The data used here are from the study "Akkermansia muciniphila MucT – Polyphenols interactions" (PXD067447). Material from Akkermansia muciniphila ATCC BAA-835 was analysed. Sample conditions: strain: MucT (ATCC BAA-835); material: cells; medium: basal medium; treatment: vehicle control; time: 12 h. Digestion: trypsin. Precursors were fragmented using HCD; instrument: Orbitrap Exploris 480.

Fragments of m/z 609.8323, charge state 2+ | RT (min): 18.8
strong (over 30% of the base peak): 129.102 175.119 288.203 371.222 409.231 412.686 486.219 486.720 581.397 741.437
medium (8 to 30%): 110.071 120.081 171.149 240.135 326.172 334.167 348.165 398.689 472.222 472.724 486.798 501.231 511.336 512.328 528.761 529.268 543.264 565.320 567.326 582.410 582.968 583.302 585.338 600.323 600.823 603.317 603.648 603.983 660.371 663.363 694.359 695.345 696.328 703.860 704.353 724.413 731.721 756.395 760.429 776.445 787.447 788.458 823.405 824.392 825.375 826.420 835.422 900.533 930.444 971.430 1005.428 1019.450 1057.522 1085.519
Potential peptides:
1) MDLVQREISK	60%
2) another sequence or form	40%
Measured neutral mass: 1217.650 Da
Marked peaks:
m/z 129.102: y(1)-18
m/z 486.798: y(8)^2
m/z 600.823: prec-18^2
m/z 760.429: y(6)
Probably co-isolated: KIASRPYIVPLDEKEEGVPHR/4 at m/z 609.09, with y(1) 175.119, y(3) 409.231, y(5) 565.320, y(6) 694.359, y(7) 823.405